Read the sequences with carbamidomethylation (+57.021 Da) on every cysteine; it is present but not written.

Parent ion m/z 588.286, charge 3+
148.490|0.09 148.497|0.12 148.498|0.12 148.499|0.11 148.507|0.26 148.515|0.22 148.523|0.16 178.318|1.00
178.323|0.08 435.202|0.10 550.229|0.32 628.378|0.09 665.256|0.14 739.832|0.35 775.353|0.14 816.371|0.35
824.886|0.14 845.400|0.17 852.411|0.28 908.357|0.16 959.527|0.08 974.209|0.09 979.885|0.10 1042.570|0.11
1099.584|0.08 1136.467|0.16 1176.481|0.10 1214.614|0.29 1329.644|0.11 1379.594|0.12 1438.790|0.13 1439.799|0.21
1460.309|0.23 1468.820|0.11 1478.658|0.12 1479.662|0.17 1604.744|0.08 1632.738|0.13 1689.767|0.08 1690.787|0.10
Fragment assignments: {"c4": 435.202, "c5": 550.229, "z6": 628.378, "c6": 665.256, "c13++": 739.832, "c14++": 775.353, "b15++": 816.371, "c15++": 824.886, "z15++": 845.400, "c8": 908.357, "z9": 1042.570, "z10": 1099.584, "c10": 1136.467, "z11": 1214.614, "z12": 1329.644, "c12": 1379.594, "c13": 1478.658, "c13 iso1": 1479.662}
Suggested sequence: GTVCDDGWDIKDVAVL (confidence 99%)
Mods: only the fixed ones
Bond coverage: 11 of 15
Taxon: Homo sapiens
Measured neutral mass: 1761.836 Da
Order not shown by the fragments: T2-C4, D9-I10, K11-D12

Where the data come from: Sampled organism(s): Homo sapiens. Sample conditions: method: Orbitrap Fusion Lumos, chymotrypsin digest, EThcD. Protein digestion was performed with chymotrypsin. The technique used to fragment the peptides was EThcD.